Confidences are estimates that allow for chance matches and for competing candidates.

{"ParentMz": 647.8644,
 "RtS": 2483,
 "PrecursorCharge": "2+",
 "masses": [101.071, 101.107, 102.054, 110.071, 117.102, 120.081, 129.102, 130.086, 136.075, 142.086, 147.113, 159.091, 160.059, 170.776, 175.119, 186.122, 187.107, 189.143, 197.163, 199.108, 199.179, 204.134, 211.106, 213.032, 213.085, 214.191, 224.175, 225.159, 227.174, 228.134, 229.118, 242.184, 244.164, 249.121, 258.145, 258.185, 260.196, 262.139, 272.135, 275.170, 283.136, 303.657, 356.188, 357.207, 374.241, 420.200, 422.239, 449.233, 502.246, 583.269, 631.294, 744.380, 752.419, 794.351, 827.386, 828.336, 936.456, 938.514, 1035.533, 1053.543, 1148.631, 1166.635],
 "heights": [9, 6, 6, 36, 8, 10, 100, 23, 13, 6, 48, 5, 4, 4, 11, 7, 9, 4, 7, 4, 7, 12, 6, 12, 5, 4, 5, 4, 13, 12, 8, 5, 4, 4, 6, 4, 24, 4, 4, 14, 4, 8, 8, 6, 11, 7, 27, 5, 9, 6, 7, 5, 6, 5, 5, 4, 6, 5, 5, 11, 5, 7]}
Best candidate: KIDK[Carboxymethyl]YTEVLK
ID confidence: medium
Neutral mass: 1293.714 Da
Peak assignments:
ion	m/z
a1	101.107
E immonium	102.054
y1-H2O	129.102
y1-NH3	130.086
Y immonium	136.075
y1	147.113
a2	214.191
b2-H2O	224.175
b2-NH3	225.159
b2	242.184
y2	260.196
b3	357.207
y6	752.419
b7	936.456
y7	938.514
b8	1035.533
y8	1053.543
b9	1148.631
y9	1166.635

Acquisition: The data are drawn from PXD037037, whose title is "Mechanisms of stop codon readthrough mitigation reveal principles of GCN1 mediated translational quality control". Species in the dataset: Caenorhabditis elegans and Homo sapiens. Proteolytic enzyme: trypsin. The spectra come from Q Exactive HF, and fragmentation was by HCD.